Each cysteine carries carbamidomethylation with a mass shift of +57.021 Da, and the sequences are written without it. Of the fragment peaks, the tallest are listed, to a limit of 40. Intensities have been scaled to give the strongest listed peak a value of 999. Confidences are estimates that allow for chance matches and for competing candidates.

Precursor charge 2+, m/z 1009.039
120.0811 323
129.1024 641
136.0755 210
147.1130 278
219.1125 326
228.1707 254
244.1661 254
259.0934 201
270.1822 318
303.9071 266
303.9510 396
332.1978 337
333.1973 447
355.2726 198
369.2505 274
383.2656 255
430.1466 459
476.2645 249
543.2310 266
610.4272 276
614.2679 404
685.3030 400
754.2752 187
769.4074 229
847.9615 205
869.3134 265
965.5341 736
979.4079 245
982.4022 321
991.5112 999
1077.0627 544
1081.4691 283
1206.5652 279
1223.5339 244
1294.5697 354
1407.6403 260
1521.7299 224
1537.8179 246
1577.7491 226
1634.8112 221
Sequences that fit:
- VKVLGILAMIDEGETDWK | 0.90
Mods: none
Monoisotopic mass: 2016.0602 Da
Share of listed intensity explained: 25%
Protein's organism: Mus musculus
Order not fixed by the main ion series: V1-K2, V3-L4, G5-I6, M9-I10, D11-D16
Fragment annotation: y1-H2O (129.1024); y1 (147.1130); b2 (228.1707); y2 (333.1973); b6 (610.4272); y8 (979.4079); y10 (1223.5339); y11 (1294.5697); y12 (1407.6403); y14 (1577.7491)

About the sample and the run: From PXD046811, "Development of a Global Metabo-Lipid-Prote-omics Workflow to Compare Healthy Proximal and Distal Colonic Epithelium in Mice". Sample: Mus musculus. The sample: genotype: wild type; health: healthy. Protease for the digest: trypsin. Spectra were acquired by HCD fragmentation; the instrument was Q Exactive HF-X.